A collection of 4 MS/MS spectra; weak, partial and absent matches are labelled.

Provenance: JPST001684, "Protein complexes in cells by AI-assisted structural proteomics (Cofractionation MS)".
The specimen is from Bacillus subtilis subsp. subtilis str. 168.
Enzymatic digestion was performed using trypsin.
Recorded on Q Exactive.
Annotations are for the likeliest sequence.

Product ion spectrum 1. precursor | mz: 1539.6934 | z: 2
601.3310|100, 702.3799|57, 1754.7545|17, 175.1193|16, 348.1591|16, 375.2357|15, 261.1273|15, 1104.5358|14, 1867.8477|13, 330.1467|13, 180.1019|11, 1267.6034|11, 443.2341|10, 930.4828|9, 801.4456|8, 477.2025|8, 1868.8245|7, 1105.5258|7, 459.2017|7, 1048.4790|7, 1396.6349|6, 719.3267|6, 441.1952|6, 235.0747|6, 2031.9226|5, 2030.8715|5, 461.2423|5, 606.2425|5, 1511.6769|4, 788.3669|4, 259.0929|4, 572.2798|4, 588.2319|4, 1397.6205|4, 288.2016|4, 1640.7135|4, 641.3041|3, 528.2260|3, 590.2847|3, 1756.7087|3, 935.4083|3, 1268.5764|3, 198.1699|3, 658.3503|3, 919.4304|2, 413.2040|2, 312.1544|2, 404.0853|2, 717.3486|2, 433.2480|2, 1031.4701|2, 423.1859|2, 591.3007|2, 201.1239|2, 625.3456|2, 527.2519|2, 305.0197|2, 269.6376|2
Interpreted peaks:
175.1193  y1
201.1239  SL internal
235.0747  M[+15.9949]S internal
259.0929  EE internal
261.1273  b2
288.2016  y2
330.1467  b3-18
348.1591  b3
375.2357  y3
433.2480  a4
443.2341  b4-18
461.2423  b4
477.2025  M[+15.9949]SLE internal
572.2798  b5-18
590.2847  b5
601.3310  y5
702.3799  y6
719.3267  b6
801.4456  y7
930.4828  y8
1048.4790  b9
1104.5358  y9
1267.6034  y10
1396.6349  y11
1511.6769  y12
1640.7135  y13
1754.7545  y14
1867.8477  y15
Rank 1: IM[+15.9949]SLEESLEYLNEDEYC[+71.0371]EVTPESIR
Assignment confidence: 90%
From protein: Large ribosomal subunit assembly factor BipA (bipA, O07631)
Protein's organism: Bacillus subtilis

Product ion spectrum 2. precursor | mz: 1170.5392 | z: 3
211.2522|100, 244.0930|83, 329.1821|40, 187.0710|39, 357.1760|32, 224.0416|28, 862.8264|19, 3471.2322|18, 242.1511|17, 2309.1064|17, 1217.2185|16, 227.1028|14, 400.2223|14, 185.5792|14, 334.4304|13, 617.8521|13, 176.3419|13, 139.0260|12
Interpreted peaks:
187.0710  b2
242.1511  AGI internal
244.0930  b3
329.1821  a4
357.1760  b4
Rank 1: DAGIAPEEIDYINAHGTSTYYNDKYETM[Oxidation]AIK
Assignment confidence: 60%

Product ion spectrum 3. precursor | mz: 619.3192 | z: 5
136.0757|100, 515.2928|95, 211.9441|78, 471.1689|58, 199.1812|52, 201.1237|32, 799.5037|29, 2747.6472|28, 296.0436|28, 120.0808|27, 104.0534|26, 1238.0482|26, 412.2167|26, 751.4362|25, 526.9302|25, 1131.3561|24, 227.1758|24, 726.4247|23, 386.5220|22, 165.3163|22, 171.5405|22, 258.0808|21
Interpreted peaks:
104.0534  immonium M
136.0757  immonium Y
199.1812  a2
227.1758  b2
471.1689  PEED internal
515.2928  y5
Rank 1: ILPEEDMPYLPDGTPIDIMLNPLGVPSR
Assignment confidence: 60%

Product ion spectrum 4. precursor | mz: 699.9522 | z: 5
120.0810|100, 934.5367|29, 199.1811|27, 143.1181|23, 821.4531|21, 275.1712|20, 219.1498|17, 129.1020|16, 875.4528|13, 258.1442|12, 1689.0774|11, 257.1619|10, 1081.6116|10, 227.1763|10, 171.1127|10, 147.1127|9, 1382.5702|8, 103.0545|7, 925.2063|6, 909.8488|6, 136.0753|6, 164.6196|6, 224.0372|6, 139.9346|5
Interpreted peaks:
120.0810  immonium F
129.1020  y1-18
143.1181  GL-28 internal
147.1127  y1
171.1127  GL internal
199.1811  a2
227.1763  b2
257.1619  y2-18
258.1442  y2-17
275.1712  y2
821.4531  b7
875.4528  b16-17(2+)
934.5367  b8
1081.6116  b9
Rank 1: ILTEHLNIFVGLTDEAQHAEIM[Oxidation]VEKEEDQK
Assignment confidence: 60%